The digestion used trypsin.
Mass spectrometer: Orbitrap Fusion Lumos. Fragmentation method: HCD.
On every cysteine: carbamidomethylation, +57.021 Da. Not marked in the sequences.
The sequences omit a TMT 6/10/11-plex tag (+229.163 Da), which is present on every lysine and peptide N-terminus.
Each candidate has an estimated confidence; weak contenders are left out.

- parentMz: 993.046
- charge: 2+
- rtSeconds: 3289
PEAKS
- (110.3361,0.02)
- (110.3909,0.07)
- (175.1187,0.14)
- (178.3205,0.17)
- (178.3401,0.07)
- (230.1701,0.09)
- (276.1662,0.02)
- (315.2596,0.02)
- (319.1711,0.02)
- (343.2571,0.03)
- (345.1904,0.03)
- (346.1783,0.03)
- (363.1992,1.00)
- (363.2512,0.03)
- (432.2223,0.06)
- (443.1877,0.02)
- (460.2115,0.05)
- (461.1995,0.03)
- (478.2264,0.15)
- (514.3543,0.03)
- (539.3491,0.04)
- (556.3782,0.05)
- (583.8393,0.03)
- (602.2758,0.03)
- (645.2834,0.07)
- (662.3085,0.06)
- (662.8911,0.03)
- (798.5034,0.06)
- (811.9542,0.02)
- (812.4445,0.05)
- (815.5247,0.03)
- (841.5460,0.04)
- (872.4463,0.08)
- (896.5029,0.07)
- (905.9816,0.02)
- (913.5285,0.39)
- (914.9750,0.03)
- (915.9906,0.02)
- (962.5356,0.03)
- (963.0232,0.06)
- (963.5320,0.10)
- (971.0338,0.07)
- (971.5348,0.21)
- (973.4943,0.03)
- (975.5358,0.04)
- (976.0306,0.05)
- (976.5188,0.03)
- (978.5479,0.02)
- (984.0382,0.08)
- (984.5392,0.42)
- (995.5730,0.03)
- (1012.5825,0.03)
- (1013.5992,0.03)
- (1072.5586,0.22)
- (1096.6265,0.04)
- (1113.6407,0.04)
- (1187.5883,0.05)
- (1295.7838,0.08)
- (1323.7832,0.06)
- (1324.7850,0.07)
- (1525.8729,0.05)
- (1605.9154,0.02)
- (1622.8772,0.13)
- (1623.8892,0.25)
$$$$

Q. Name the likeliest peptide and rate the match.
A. {"IGRIEDVTPIPSDSTR": 0.99}

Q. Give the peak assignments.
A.
y1 175.1187
y2 276.1662
y3 363.1992
y4 478.2264
y6 662.3085
y8 872.4463
y9 973.4943
y10 1072.5586
y11 1187.5883
b1 343.2571
b3 556.3782
b5 798.5034
b6 913.5285
b7 1012.5825
b8 1113.6407
b10 1323.7832
b13 1622.8772
b13++ 811.9542
b15++ 905.9816
y3-H2O 345.1904
y3-NH3 346.1783
y4-H2O 460.2115
y4-NH3 461.1995
y6-NH3 645.2834
b3-NH3 539.3491
b6-NH3 896.5029
b7-NH3 995.5730
b8-NH3 1096.6265
a1 315.2596
a10 1295.7838
prec-H2O++ 984.0382
prec-NH3++ 984.5392
tag ion 230.1701
b10 M+1 1324.7850
b13 M+1 1623.8892

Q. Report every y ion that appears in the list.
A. y1, y2, y3, y4, y6, y8, y9, y10 and y11.

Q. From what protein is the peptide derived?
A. Small ribosomal subunit protein uS11 (RPS14, P62263), residues 126 to 141.

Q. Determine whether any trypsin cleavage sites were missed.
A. The missed-cleavage count is 1, with no cut after R3.